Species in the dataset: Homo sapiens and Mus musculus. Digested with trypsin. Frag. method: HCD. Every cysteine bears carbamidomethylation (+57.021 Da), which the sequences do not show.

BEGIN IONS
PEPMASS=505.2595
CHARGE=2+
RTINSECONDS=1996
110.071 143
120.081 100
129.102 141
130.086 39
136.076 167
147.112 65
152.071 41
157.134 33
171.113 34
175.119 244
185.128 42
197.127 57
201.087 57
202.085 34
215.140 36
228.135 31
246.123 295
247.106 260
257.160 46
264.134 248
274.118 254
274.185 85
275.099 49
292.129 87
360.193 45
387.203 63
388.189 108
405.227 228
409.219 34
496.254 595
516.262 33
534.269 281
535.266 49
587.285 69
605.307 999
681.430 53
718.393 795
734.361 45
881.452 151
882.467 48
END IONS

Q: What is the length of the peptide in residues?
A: It has 8 residues.

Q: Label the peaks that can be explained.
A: 175.119 = y1 +R, 274.185 = y2 +V, 405.227 = y3 +M, 534.269 = y4 +E, 605.307 = y5 +A, 718.393 = y6 +I, 881.452 = y7 +Y, 292.129 = b2 +QY, 257.160 = y2-NH3, 516.262 = y4-H2O, 274.118 = b2-H2O, 275.099 = b2-NH3, 387.203 = b3-H2O, 388.189 = b3-NH3, 587.285 = b5-H2O, 264.134 = a2, 496.254 = precursor-H2O++, 157.134 = internal IA-CO, 185.128 = internal IA, 201.087 = internal AE, 136.076 = Imm-Y

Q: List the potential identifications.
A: QYIAEMVR
Reliability: 99%
Competing matches: nothing close

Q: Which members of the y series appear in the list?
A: y1, y2, y3, y4, y5, y6 and y7.

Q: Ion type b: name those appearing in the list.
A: b2.